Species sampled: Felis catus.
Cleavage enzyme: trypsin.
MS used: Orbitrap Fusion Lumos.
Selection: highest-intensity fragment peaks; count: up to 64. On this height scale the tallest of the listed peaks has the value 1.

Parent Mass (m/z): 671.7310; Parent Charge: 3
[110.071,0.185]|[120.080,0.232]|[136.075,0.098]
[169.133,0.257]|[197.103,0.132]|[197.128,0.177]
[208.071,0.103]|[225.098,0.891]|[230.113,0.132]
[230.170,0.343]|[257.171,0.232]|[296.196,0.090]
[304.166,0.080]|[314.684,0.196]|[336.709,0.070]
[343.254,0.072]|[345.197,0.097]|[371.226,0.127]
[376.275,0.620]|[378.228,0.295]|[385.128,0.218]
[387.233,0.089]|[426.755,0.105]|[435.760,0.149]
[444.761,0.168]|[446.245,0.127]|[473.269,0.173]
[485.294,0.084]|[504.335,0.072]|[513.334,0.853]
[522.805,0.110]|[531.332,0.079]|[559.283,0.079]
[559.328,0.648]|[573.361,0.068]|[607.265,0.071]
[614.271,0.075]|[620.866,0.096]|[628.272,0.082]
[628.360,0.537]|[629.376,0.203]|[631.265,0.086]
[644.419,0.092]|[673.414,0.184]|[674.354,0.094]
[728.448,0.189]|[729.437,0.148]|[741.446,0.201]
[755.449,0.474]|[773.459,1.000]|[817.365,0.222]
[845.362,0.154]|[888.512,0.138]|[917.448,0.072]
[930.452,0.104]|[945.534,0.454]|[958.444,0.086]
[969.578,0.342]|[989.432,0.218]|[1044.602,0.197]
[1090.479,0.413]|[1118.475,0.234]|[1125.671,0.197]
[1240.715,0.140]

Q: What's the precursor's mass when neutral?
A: The value is 2012.171 Da, the product of (m/z − 1.00728) and 3.

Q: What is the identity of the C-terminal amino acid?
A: K, that is, lysine.

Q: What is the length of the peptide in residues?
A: A total of 14 residues.

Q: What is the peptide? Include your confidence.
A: (+229.16)-DTLITPVVGFIDHK(+229.16) (99%)

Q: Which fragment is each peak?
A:
110.07 → imm H
120.08 → imm F
169.13 → internal PV-CO
197.13 → internal PV
230.17 → tag ion
257.17 → y2^2
296.20 → internal PVV
304.17 → internal VGF
314.68 → y3^2
345.20 → b1
371.23 → y4^2
376.28 → y1
444.76 → y5^2
446.25 → b2
473.27 → y6^2
513.33 → y2
522.81 → y7^2
531.33 → a3
559.33 → b3
620.87 → y9^2
628.36 → y3
741.45 → y4
755.45 → b5-H2O
773.46 → b5
888.51 → y5
945.53 → y6
969.58 → b7
1044.60 → y7
1125.67 → b9
1240.72 → y9

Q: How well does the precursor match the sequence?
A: m/z (calc) = 671.7310; error = 0.0 ppm.

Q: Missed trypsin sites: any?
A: Zero missed sites.

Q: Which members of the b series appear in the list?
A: b1, b2, b3, b5, b7 and b9.

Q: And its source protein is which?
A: Nudix hydrolase domain-containing protein (NUDT7, A0ABI7WP96), residues 118 to 131.